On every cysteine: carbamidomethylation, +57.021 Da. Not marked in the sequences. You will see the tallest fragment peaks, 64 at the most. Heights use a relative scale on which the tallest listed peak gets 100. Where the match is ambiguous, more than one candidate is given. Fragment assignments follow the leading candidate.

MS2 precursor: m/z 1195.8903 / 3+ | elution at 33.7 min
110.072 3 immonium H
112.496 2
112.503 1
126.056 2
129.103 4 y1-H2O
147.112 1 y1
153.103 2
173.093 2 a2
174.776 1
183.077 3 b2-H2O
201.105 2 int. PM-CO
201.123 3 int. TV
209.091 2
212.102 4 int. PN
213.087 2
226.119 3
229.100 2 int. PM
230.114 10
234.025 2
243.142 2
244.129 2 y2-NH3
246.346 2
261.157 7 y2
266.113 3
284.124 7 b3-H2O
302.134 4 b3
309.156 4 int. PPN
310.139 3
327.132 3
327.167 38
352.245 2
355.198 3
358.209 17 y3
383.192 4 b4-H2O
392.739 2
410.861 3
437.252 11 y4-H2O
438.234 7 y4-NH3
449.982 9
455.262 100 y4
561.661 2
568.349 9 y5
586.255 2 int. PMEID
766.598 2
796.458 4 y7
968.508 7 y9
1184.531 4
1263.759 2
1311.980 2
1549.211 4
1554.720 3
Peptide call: EATVNGEENGAHEINNHSKPMEIDGDVEIPPNK as its M+1 isotope - tentative / EATVNGEEN[Deamidated]GAHEINNHSKPMEIDGDVEIPPNK - doubtful / EATVN[Deamidated]GEENGAHEINNHSKPMEIDGDVEIPPNK - doubtful
Species: Homo sapiens

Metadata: Taxon: Homo sapiens. Protein cleavage by trypsin. The technique used to fragment the peptides was HCD.